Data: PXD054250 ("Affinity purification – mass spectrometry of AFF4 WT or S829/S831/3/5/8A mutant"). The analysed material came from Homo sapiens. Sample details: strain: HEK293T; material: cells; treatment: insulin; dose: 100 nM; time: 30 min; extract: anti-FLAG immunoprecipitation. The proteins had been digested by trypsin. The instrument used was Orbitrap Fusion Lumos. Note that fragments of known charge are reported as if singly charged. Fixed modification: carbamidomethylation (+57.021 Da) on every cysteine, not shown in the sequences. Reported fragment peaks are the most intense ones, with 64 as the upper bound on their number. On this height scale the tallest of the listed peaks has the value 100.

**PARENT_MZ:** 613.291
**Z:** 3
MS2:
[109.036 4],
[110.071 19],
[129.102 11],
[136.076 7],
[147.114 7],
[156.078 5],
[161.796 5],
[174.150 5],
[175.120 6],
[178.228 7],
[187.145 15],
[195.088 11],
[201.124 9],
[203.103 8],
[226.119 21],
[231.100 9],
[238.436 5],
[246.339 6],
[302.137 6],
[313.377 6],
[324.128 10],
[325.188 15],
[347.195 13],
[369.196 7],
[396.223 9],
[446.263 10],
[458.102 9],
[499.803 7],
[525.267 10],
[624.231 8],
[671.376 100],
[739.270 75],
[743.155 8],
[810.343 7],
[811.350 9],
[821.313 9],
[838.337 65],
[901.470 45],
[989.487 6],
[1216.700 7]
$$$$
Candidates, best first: {"GHEENGDVVTEPQVAEK": "99%"}
Modifications: none
Monoisotopic mass: 1836.8490 Da
Matched intensity: 77%
Cleavages seen: 9 of 16
Source protein: ATP-binding cassette sub-family F member 2 (ABCF2, Q9UG63)
Neutral mass: 1836.851 Da
Residues whose order the peaks leave open: G1-H2, E4-D7, T10-E11, P12-Q13, A15-E16
Peak identities: 110.071 is Imm-H | 129.102 is y1-H2O | 147.114 is y1 | 195.088 is b2 | 201.124 is internal VT | 203.103 is internal TE-CO | 226.119 is internal PQ | 231.100 is internal TE | 324.128 is b3 | 325.188 is internal PQV | 347.195 is y3 | 396.223 is internal PQVA | 446.263 is y4 | 525.267 is internal PQVAE | 671.376 is y6 | 739.270 is b7 | 810.343 is a8 | 821.313 is b8-NH3 | 838.337 is b8 | 901.470 is y8